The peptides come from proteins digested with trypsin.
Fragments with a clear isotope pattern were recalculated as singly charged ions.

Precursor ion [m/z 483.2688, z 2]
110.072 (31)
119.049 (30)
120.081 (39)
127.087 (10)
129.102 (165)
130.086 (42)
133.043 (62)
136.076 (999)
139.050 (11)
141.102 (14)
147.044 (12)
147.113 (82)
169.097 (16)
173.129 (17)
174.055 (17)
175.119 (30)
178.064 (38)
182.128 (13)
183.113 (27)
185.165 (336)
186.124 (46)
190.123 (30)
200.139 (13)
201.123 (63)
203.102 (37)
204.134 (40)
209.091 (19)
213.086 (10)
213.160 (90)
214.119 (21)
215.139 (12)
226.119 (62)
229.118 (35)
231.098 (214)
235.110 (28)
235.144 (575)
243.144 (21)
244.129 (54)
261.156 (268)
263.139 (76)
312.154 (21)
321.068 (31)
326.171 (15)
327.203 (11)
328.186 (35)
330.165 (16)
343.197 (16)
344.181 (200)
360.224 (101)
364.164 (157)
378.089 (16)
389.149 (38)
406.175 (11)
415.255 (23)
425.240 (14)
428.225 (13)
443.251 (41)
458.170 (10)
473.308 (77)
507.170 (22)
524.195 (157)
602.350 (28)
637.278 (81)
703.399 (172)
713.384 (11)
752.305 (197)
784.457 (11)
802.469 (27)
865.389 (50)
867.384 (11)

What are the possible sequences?
YVTELVNK (very strong)

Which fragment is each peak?
* 129.102 = y1-H2O
* 130.086 = y1-NH3
* 136.076 = Y immonium
* 147.113 = y1
* 173.129 = internal-VT-CO
* 183.113 = internal-VT-H2O
* 185.165 = internal-LV-CO
* 186.124 = internal-VN-CO
* 201.123 = internal-VT
* 203.102 = internal-TE-CO
* 213.086 = internal-TE-H2O
* 213.160 = internal-LV
* 214.119 = internal-VN
* 231.098 = internal-TE
* 235.144 = a2
* 243.144 = y2-H2O
* 244.129 = y2-NH3
* 261.156 = y2
* 263.139 = b2
* 312.154 = internal-VTE-H2O
* 326.171 = internal-TEL-H2O
* 327.203 = internal-LVN
* 330.165 = internal-VTE
* 343.197 = y3-NH3
* 344.181 = internal-TEL
* 360.224 = y3
* 443.251 = internal-VTEL
* 473.308 = y4
* 602.350 = y5
* 703.399 = y6
* 784.457 = y7-H2O
* 802.469 = y7

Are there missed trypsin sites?
None were missed.

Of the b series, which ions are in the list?
b2.

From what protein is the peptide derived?
Nuclear pore complex protein (SFRICE_019556, A0A2H1WXB2, Spodoptera frugiperda), residues 484 to 491 (other genes whose proteins hold it: 1).